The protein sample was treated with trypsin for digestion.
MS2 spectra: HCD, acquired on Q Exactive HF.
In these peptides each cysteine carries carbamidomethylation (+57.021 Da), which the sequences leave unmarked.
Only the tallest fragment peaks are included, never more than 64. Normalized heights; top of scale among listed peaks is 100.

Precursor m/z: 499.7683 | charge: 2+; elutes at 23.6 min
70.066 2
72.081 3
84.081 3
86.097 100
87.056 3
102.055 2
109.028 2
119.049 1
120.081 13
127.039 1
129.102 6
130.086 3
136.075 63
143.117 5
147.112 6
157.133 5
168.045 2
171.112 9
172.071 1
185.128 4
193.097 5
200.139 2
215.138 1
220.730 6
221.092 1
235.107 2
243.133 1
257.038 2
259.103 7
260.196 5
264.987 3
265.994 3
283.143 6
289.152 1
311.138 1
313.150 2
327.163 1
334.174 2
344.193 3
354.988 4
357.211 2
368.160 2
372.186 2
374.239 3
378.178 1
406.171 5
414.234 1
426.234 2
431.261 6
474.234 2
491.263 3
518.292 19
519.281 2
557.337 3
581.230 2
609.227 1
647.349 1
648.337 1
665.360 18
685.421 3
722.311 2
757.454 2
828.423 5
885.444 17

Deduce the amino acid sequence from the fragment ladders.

The precursor ion (m/z 499.7683, charge 2+) has a neutral mass of 997.522 Da.

The y series is read from the C-terminus and starts from water plus a proton (19.018):
y1 147.112: +128.094 = K
y2 260.196: +113.084 = L/I
y3 374.239: +114.043 = N
y4 431.261: +57.022 = G
y5 518.292: +87.031 = S
y6 665.360: +147.068 = F
y7 828.423: +163.063 = Y
y8 885.444: +57.021 = G
Remaining mass between the last y ion and MH+: 113.09 = L/I

From a start of one proton (1.007), the b ions read from the N-terminal end:
b2 171.112: +170.105 = perhaps A + V, or G + L/I (order unknown)
b3 334.174: +163.062 = Y

Record: peptide IGYFSGNIK, matched; mass 997.523 Da, calculated. The masses do not tell L from I, so that choice is not read from the ladders.

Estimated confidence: 99%
Peak identities:
84.08 → K-NH3 immonium
86.10 → L/I immonium
87.06 → N immonium
120.08 → F immonium
129.10 → y1-H2O
130.09 → y1-NH3
136.08 → Y immonium
143.12 → a2
147.11 → y1
171.11 → b2
172.07 → internal GN
193.10 → internal GY-CO
221.09 → internal GY
235.11 → internal FS
259.10 → internal SGN
260.20 → y2
283.14 → internal YF-CO
311.14 → internal YF
334.17 → b3
357.21 → y3-NH3
368.16 → internal GYF
372.19 → internal SGNI
374.24 → y3
406.17 → internal FSGN
414.23 → y4-NH3
431.26 → y4
518.29 → y5
647.35 → y6-H2O
648.34 → y6-NH3
665.36 → y6
722.31 → b7-NH3
828.42 → y7
885.44 → y8